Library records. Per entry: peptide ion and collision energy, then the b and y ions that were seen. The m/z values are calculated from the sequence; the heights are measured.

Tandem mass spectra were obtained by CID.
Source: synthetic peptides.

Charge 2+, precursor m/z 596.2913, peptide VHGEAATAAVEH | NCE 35
237.135 | 35 b2
285.119 | 5 y2
294.156 | 4 b3
384.188 | 4 y3
404.701 | 2 b9^2
423.199 | 8 b4
455.225 | 5 y4
494.236 | 8 b5
526.262 | 5 y5
546.757 | 60 y11^2
565.273 | 9 b6
627.310 | 10 y6
666.321 | 4 b7
698.347 | 13 y7
737.358 | 5 b8
769.384 | 15 y8
808.395 | 10 b9
898.427 | 8 y9
907.463 | 14 b10
955.448 | 100 y10
1036.506 | 21 b11

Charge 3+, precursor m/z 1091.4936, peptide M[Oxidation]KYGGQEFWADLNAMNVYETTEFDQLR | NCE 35
404.203 | 2 y6^2
405.676 | 1 b7^2
416.262 | 9 y3
439.201 | 2 b3
531.289 | 15 y4
553.244 | 2 b5
569.772 | 2 y9^2
572.250 | 2 b9^2
607.769 | 3 b10^2
651.304 | 2 y10^2
665.282 | 5 b11^2
678.357 | 31 y5
681.302 | 4 b6
721.824 | 3 b12^2
757.860 | 3 y12^2
778.846 | 6 b13^2
807.400 | 28 y6
810.345 | 11 b7
814.364 | 18 b14^2
823.380 | 8 y13^2
879.884 | 7 b15^2
908.447 | 39 y7
915.920 | 6 y15^2
936.906 | 9 b16^2
957.413 | 21 b8
972.462 | 15 y16^2
986.440 | 81 b17^2
1009.495 | 44 y8
1029.975 | 8 y17^2
1065.494 | 13 y18^2
1067.972 | 24 b18^2
1132.493 | 17 b19^2
1138.537 | 54 y9
1143.493 | 16 b9
1158.534 | 11 y19^2
1183.017 | 6 b20^2
1214.530 | 16 b10
1232.068 | 12 y20^2
1233.541 | 5 b21^2
1296.589 | 3 y21^2
1298.062 | 10 b22^2
1301.601 | 100 y10
1329.557 | 15 b11
1360.619 | 3 y22^2
1371.596 | 10 b23^2
1389.129 | 4 y23^2
1400.669 | 19 y11
1417.640 | 4 y24^2
1429.110 | 7 b24^2
1442.641 | 11 b12
1493.139 | 3 b25^2
1499.172 | 6 y25^2
1514.712 | 25 y12
1549.681 | 9 b26^2
1556.684 | 3 b13
1627.721 | 9 b14
1645.753 | 7 y13
1716.790 | 4 y14
1758.761 | 4 b15
1830.833 | 3 y15

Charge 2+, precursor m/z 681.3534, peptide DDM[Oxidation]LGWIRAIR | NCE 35
288.203 | 1 y2
314.716 | 2 y5^2
359.240 | 3 y3
378.097 | 4 b3
407.756 | 1 y6^2
436.267 | 3 y7^2
492.809 | 3 y8^2
515.341 | 1 y4
537.755 | 1 b9^2
548.202 | 2 b5
566.326 | 100 y9^2
623.840 | 93 y10^2
628.425 | 7 y5
871.526 | 2 y7
984.610 | 1 y8
1003.467 | 3 b8
1074.504 | 1 b9
1187.588 | 12 b10